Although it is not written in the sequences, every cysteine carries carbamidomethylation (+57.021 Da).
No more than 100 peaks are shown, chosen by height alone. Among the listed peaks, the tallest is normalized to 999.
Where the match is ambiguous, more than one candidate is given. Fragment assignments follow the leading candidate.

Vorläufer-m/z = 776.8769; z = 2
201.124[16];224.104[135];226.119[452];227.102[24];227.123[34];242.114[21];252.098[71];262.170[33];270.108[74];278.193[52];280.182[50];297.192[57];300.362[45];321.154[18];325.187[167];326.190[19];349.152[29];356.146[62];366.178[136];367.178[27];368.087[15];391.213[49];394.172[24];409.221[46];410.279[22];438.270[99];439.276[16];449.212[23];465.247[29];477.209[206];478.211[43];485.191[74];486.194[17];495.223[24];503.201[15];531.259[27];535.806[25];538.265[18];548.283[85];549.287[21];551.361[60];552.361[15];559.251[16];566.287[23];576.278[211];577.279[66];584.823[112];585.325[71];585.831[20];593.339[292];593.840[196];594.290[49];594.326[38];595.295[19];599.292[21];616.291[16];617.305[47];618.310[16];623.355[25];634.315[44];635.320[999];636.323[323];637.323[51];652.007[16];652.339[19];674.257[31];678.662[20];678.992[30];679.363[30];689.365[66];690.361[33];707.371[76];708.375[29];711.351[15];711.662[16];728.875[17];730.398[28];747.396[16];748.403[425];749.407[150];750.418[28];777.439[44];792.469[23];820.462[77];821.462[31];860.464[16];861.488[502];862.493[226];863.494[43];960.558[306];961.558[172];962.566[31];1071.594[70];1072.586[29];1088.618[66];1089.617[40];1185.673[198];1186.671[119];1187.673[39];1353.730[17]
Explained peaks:
y2+	280.182
y3+	409.221
y4+	538.265
y5+	635.320
y6+	748.403
y7+	861.488
y8+	960.558
y9+	1088.618
y10+	1185.673
y10++	593.339
b3+	368.087
y2-H2O+	262.170
y3-H2O+	391.213
y5-H2O+	617.305
y6-H2O+	730.398
y9-NH3+	1071.594
y9-H2O++	535.806
y10-NH3++	584.823
b3-H3PO4+	270.108
b5-H3PO4+	495.223
b6-H3PO4+	594.290
b6-H2O+	674.257
b7-H3PO4+	707.371
b8-H3PO4+	820.462
PQ internal	226.119
PE internal	227.102
PQV internal	325.187
PEE internal	356.146
PQVL internal	438.270
PEEE internal	485.191
PQVLL internal	551.361
PQ internal 13C	227.123
PQV internal 13C	326.190
PQVL internal 13C	439.276
PEEE internal 13C	486.194
PQVLL internal 13C	552.361
y10-NH3++ 13C	585.325
y10-NH3++ 13C2	585.831
y10++ 13C	593.840
b6-H3PO4+ 13C	595.295
y5-H2O+ 13C	618.310
y5+ 13C	636.323
y5+ 13C2	637.323
b7-H3PO4+ 13C	708.375
y6+ 13C	749.407
b8-H3PO4+ 13C	821.462
y7+ 13C	862.493
y7+ 13C2	863.494
y8+ 13C	961.558
y8+ 13C2	962.566
y9+ 13C	1089.617
y10+ 13C	1186.671
y10+ 13C2	1187.673
Top hit: ES[Phospho]APQVLLPEEEK[Label:2H(4)]
P(correct): 0.99
Molecular formula: C64H102[2H]4N15O27P; Calculated mass: 1551.7371 Da; Precursor mass error: +1.4 ppm; Backbone bonds with an ion: 9 of 12; Precursor neutral mass: 1551.739 Da; Order not fixed by the main ion series: E1-A3, E12-K13

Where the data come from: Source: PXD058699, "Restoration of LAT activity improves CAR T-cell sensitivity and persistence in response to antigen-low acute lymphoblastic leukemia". The sample derives from Homo sapiens. The sample: strain: Jurkat (CD22BBz CAR clone) co-incubated with NALM6; material: cells; time: 15 min co-incubation; extract: phosphopeptides (TiO2 and Fe-NTA enrichment); fraction: high pH fraction 6. Proteins were cut into peptides with trypsin. Acquired on Q Exactive HF-X with HCD.